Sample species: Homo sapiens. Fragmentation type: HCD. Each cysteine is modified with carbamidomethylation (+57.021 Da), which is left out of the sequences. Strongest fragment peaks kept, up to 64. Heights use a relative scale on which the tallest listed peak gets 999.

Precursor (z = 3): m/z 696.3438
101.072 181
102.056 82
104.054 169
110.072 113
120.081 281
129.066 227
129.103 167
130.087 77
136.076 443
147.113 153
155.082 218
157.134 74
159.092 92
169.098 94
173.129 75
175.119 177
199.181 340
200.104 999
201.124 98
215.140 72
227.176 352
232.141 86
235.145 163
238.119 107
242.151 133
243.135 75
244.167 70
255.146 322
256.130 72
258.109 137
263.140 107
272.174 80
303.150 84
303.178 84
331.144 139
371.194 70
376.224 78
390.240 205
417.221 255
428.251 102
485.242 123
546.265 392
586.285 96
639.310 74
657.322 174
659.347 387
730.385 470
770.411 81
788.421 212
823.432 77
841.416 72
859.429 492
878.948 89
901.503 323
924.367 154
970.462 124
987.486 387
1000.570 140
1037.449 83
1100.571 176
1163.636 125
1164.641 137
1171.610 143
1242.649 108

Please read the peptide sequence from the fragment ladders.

Given a precursor m/z of 696.3438 and a charge of 3+, the neutral mass equals 2086.010 Da.

In the y series, reading runs from the C-terminus and begins at water plus a proton (19.018):
y1 175.119: +156.101 = R
y2 232.141: +57.022 = G
y3 303.178: +71.037 = A
y4 417.221: +114.043 = N
y5 546.265: +129.044 = E
y6 659.347: +113.082 = L/I
y7 730.385: +71.038 = A
y8 859.429: +129.044 = E
y9 987.486: +128.057 = Q
y10 1100.571: +113.085 = L/I
y11 1171.610: +71.039 = A
y12 1242.649: +71.039 = A
The whole peptide (MH+) lies 844.37 above the last y ion, matching an unresolved gap

b ions: N-terminus first, starting mass one proton (1.007):
b? 129.066: +128.059 = perhaps Q, or A + G (order unknown)
b? 200.104: +71.038 = A
b? 331.144: +131.040 = M

Joining the ladders at b 331.144 and y 1242.649: 514.23 = an unresolved gap

That gives (128.059 Da)AM(514.23 Da)AALQEALENAGR; these steps do not settle the rest. Leu and Ile weigh the same, so both are written L.

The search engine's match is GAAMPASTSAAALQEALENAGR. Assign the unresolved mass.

GA accounts for the 128.059 gap (calc. 128.059).
PASTSA accounts for the 514.23 gap (calc. 514.239).
Total: 2086.011 Da calculated, 2086.010 Da from the precursor.

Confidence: 99%
Assigned peaks: 101.072 -> a(2) | 102.056 -> immonium E | 104.054 -> immonium M | 129.066 -> b(2) | 169.098 -> int(PA) | 175.119 -> y(1) | 200.104 -> b(3) | 215.140 -> int(LE-CO) | 232.141 -> y(2) | 238.119 -> int(PAS-H2O) | 242.151 -> int(LQ) | 243.135 -> int(LE) | 256.130 -> int(PAS) | 258.109 -> int(QE) | 303.150 -> a(4) | 303.178 -> y(3) | 331.144 -> b(4) | 371.194 -> int(LQE) | 417.221 -> y(4) | 485.242 -> y(9)-H2O++ | 546.265 -> y(5) | 659.347 -> y(6) | 730.385 -> y(7) | 841.416 -> y(8)-H2O | 859.429 -> y(8) | 878.948 -> y(18)++ | 970.462 -> y(9)-NH3 | 987.486 -> y(9) | 1100.571 -> y(10) | 1171.610 -> y(11) | 1242.649 -> y(12)